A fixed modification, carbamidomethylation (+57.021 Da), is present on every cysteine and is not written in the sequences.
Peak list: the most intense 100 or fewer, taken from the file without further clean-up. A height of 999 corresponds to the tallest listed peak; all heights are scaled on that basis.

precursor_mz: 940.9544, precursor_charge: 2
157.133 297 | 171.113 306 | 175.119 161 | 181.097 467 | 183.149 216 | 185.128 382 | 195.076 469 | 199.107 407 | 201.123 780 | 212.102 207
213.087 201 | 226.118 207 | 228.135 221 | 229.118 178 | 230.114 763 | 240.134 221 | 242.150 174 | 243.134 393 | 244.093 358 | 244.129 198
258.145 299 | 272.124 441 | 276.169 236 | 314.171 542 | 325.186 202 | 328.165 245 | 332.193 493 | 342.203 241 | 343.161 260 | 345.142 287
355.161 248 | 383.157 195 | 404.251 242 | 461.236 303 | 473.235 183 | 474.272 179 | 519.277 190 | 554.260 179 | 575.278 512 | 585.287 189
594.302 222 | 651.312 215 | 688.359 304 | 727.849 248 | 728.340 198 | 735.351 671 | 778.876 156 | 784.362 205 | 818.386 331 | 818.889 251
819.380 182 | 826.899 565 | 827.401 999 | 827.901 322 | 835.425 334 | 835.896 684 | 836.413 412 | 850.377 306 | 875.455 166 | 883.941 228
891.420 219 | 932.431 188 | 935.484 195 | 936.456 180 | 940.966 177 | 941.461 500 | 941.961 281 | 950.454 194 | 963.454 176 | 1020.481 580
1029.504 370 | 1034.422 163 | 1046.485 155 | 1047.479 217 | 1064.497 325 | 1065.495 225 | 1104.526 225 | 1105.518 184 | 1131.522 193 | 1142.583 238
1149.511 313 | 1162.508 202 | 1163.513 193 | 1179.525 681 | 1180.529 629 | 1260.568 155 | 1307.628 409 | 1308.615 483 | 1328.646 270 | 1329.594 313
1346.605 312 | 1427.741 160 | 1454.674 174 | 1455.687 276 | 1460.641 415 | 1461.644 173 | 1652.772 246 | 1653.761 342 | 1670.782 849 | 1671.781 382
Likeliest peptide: DLPTFKDNDFLNEGQK
Chance of being right: 0.99
Modifications: none
Mass error: -0.5 ppm
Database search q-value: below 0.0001
Protein: Phosphatidylinositol 5-phosphate 4-kinase type-2 beta (Pip4k2b, Q80XI4)
Species: Mus musculus
Peak assignments: 827.401 -> y14^2 13C, 201.123 -> a2, 1179.525 -> y10, 1180.529 -> y10 13C, 826.899 -> y14^2, 575.278 -> y5, 332.193 -> y3, 1307.628 -> y11, 835.425 -> y7, 818.386 -> y14-NH3^2, 1064.497 -> y9, 827.901 -> y14^2 13C2, 688.359 -> y6, 461.236 -> y4, 258.145 -> y2-NH3, 1455.687 -> y12 13C, 818.889 -> y14-NH3^2 13C, 727.849 -> y12^2, 1652.772 -> y14, 1065.495 -> y9 13C, 1047.479 -> y9-NH3, 1162.508 -> y10-NH3, 950.454 -> y8, 1163.513 -> y10-NH3 13C, 932.431 -> p-NH3^2, 474.272 -> PTFK internal, 229.118 -> b2, 1454.674 -> y12, 1046.485 -> b9
Probable co-eluting peptide: IVEIVDAITTTAQSHQR (2+, m/z 941.51): 175.119 -> y1, 342.203 -> b3, 1029.504 -> y9, 1142.583 -> y10, 1328.646 -> y12

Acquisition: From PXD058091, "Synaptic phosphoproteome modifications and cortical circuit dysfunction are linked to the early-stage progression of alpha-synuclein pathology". Biological source: Mus musculus. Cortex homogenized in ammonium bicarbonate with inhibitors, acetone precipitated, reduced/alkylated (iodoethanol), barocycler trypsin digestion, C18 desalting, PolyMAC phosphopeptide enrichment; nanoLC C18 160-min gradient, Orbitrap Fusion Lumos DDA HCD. Proteins were cut into peptides with trypsin. Measured on Orbitrap Fusion Lumos (HCD).